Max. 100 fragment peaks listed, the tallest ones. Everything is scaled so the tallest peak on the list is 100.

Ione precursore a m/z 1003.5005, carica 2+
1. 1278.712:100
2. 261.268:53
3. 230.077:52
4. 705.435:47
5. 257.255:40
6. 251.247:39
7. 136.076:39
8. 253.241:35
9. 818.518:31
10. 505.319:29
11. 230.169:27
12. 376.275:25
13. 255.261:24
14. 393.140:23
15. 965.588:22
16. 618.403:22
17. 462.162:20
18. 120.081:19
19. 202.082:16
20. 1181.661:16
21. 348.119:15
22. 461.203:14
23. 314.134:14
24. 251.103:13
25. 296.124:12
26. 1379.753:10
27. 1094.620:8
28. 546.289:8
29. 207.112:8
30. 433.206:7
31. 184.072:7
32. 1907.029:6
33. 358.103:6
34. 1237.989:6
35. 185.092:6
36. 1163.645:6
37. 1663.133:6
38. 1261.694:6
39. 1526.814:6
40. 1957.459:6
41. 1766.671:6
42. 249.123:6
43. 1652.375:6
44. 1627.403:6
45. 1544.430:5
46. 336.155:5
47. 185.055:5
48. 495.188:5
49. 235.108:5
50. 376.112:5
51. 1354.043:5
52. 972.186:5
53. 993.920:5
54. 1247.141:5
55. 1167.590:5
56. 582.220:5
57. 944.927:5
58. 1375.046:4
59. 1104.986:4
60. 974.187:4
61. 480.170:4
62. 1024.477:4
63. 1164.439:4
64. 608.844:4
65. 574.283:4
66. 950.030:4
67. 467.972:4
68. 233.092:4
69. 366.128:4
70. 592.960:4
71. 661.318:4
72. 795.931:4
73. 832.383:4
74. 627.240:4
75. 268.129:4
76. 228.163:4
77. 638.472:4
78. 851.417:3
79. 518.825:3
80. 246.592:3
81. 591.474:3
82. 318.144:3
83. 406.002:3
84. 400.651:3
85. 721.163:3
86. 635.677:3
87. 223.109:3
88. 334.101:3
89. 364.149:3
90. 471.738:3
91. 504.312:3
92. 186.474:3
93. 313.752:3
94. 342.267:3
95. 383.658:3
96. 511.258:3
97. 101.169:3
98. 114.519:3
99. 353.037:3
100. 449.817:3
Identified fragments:
m/z 376.275: y1
m/z 505.319: y2
m/z 618.403: y3
m/z 705.435: y4
m/z 818.518: y5
m/z 965.588: y6
m/z 1094.620: y7
m/z 1181.661: y8
m/z 1278.712: y9
m/z 1379.753: y10
m/z 230.077: b2
m/z 393.140: b3
m/z 480.170: b4
m/z 627.240: b5
m/z 1163.645: y8-H2O
m/z 1261.694: y9-NH3
m/z 376.112: b3-NH3
m/z 462.162: b4-H2O
m/z 202.082: a2
m/z 185.092: int. PS
m/z 207.112: int. SF-CO
m/z 223.109: int. YS-CO
m/z 233.092: int. YS-H2O
m/z 235.108: int. SF
m/z 249.123: int. FT
m/z 251.103: int. YS
m/z 296.124: int. PSE-H2O
m/z 314.134: int. PSE
m/z 318.144: int. SFT-H2O
m/z 336.155: int. SFT
m/z 348.119: int. DYS-H2O
m/z 364.149: int. SEF
m/z 366.128: int. DYS
m/z 433.206: int. SFTP
m/z 461.203: int. PSEF
m/z 574.283: int. PSEFL
m/z 661.318: int. PSEFLS
m/z 120.081: imm(F)
m/z 136.076: imm(Y)
m/z 230.169: intact tag
Shortlist:
- NDYSFTPSEFLSLEK(+229.16) [high, 99%]
PTMs: a TMT 6/10/11-plex tag on K15 | Elemental formula: C89[13C]4H137N18[15N]O30 | Precursor mass error: -0.9 ppm | Explained intensity: 61% | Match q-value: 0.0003 | Source protein: Endonuclease/exonuclease/phosphatase domain-containing protein (MGAL_10B017030, A0A8B6C964) | Position in protein: 684-698 | Taxon: Mytilus galloprovincialis | Precursor neutral mass: 2004.986 Da | Order taken from the database: N1-D2

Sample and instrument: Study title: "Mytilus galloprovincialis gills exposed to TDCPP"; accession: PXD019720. Derived from Mytilus galloprovincialis. Sample conditions: run type: fraction series; material: gills; mixed conditions: control, solvent control (acetone) and TDCPP 10 µg/L at 7 and 28 days; extract: high pH reversed-phase peptide fraction; fraction: fraction 4. Digest: trypsin. MS/MS acquired on LTQ Orbitrap Elite.